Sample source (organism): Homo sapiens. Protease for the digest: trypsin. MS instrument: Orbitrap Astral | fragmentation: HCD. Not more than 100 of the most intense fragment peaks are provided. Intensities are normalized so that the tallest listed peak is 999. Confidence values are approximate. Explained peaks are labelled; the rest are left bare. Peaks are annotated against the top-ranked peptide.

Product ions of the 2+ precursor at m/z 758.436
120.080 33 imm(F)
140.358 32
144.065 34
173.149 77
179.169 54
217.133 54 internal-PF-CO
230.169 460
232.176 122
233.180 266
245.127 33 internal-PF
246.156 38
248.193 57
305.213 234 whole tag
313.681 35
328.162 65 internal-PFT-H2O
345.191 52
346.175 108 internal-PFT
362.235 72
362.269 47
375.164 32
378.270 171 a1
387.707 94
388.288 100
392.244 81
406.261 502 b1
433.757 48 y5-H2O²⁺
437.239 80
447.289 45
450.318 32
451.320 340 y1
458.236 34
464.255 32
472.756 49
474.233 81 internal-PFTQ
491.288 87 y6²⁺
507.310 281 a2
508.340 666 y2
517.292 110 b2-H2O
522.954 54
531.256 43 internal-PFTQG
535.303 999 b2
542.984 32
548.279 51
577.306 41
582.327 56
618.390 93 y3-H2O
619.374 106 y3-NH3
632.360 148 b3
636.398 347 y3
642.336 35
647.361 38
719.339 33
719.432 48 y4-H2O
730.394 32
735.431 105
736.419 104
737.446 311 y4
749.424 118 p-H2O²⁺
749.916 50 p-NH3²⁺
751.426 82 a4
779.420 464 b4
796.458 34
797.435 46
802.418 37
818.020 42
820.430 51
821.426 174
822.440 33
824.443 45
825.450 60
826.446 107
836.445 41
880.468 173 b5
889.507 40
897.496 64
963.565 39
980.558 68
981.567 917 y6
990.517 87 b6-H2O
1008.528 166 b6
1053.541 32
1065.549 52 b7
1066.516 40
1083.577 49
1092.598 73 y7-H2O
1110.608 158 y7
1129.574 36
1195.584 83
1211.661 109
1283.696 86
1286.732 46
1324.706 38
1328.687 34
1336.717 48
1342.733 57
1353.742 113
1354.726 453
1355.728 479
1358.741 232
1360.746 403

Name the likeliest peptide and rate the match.
1. [+304.2071]-TEPFTQGK[+304.2071]: firm, 99%